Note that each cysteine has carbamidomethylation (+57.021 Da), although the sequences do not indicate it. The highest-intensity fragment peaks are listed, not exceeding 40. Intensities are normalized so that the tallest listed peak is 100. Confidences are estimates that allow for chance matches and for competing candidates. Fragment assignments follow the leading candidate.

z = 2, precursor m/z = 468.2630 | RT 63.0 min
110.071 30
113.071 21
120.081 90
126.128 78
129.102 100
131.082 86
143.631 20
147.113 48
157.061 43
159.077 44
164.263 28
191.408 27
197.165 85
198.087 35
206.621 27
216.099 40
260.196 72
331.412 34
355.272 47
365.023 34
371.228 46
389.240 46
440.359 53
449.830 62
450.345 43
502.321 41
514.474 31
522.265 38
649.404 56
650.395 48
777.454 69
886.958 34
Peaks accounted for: 147.11: y1, 260.20: y2, 389.24: y3, 502.32: y4, 649.40: y5, 777.45: y7, 159.08: b2, 216.10: b3, 129.10: y1-H2O, 371.23: y3-H2O, 198.09: b3-H2O, 131.08: a2, 120.08: immonium F
Putative peptide: ASGAFIELK (confidence 99%)
Modified residues: none
Molecular formula: C43H70N10O13
Monoisotopic mass: 934.5124 Da
Precursor mass error: -1.0 ppm
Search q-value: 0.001
Precursor neutral mass: 934.511 Da

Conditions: Species of origin: Arabidopsis thaliana. Sample conditions: genotype: PRR9:PRR9-GFP transgenic; material: seedlings; treatment: blue light 40 µmol m-2 s-1; time: 5 h blue light from ZT0 (ZT5); medium: MS medium with 3% sucrose; extract: GFP-Trap immunoprecipitation of PRR9-GFP, on-bead trypsin digest. The proteins had been digested by trypsin. MS2 spectra: HCD, acquired on Orbitrap Fusion Lumos.